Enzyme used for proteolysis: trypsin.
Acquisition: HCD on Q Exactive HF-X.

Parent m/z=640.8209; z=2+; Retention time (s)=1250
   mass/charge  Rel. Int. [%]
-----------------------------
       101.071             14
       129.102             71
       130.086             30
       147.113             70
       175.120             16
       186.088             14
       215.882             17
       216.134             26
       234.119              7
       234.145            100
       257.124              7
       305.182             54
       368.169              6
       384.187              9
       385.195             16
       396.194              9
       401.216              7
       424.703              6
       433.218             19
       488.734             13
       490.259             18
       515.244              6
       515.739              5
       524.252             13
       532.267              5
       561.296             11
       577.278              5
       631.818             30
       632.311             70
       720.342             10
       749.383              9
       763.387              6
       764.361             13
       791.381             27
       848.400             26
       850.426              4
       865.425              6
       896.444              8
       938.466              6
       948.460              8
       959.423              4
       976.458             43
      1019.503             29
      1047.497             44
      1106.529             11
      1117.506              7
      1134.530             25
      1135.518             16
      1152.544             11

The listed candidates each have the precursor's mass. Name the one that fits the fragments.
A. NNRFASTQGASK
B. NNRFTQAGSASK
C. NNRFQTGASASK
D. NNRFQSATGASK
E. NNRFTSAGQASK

(E)
Compare the matched b and y ions: 15 for A, 12 for B, 12 for C, 12 for D and 19 for E.

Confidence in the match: almost certain, 99%
Identified fragments: 101.07 [imm(Q)]; 129.10 [y1-H2O]; 130.09 [y1-NH3]; 147.11 [y1]; 186.09 [int(GQ)]; 216.13 [y2-H2O]; 234.15 [y2]; 257.12 [int(AGQ)]; 305.18 [y3]; 368.17 [b3-NH3]; 385.20 [b3]; 396.19 [b7++]; 424.70 [b8++]; 488.73 [b9++]; 490.26 [y5]; 515.74 [b10-NH3++]; 524.25 [b10++]; 532.27 [b4]; 561.30 [y6]; 631.82 [prec-H2O++]; 632.31 [prec-NH3++]; 720.34 [b6]; 749.38 [y8]; 763.39 [a7]; 791.38 [b7]; 848.40 [b8]; 896.44 [y9]; 948.46 [a9]; 976.46 [b9]; 1019.50 [a10]; 1047.50 [b10]; 1106.53 [a11]; 1117.51 [b11-NH3]; 1134.53 [b11]